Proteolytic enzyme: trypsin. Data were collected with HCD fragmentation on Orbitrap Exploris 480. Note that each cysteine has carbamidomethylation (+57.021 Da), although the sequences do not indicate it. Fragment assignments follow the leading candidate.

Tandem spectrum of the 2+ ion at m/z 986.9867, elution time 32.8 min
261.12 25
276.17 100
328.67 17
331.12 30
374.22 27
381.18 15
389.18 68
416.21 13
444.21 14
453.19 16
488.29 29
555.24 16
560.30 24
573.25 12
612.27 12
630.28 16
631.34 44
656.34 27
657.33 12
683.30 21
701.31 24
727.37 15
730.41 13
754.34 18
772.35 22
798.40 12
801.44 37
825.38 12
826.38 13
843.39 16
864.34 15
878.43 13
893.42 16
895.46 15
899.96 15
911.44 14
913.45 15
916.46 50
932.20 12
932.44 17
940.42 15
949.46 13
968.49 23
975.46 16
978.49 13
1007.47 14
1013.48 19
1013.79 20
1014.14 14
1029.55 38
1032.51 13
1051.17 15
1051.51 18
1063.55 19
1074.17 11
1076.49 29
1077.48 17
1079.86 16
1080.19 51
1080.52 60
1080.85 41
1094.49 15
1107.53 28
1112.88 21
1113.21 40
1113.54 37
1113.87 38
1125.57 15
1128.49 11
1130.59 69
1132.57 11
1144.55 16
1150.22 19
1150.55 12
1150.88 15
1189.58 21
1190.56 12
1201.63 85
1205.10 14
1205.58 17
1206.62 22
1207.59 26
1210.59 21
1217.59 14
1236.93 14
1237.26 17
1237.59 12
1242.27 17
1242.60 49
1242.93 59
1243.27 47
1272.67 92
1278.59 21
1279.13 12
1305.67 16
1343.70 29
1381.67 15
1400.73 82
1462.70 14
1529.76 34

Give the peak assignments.
| m/z | ion |
|---|---|
| 374.22 | y3 +QAR |
| 560.30 | y4 +W |
| 631.34 | y5 +A |
| 730.41 | y6 +V |
| 801.44 | y7 +A |
| 916.46 | y8 +D |
| 1029.55 | y9 +L |
| 1130.59 | y10 +T |
| 1201.63 | y11 +A |
| 1272.67 | y12 +A |
| 1343.70 | y13 +A |
| 1400.73 | y14 +G |
| 1529.76 | y15 +E |
| 331.12 | b4 |
| 444.21 | b5 +L |
| 573.25 | b6 +E |
| 630.28 | b7 +G |
| 701.31 | b8 +A |
| 772.35 | b9 +A |
| 843.39 | b10 +A |
| 555.24 | b6-H2O |
| 612.27 | b7-H2O |
| 683.30 | b8-H2O |
| 754.34 | b9-H2O |
| 825.38 | b10-H2O |
| 978.49 | p-NH3 2+ |
| 826.38 | b10-H2O isotope |

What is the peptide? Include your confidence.
* ASGDLEGAAATLDAVAWQAR, probability 99%

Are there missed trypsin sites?
None present.

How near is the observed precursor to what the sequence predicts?
Since the calculated m/z is 986.9898, the error works out to -3.1 ppm.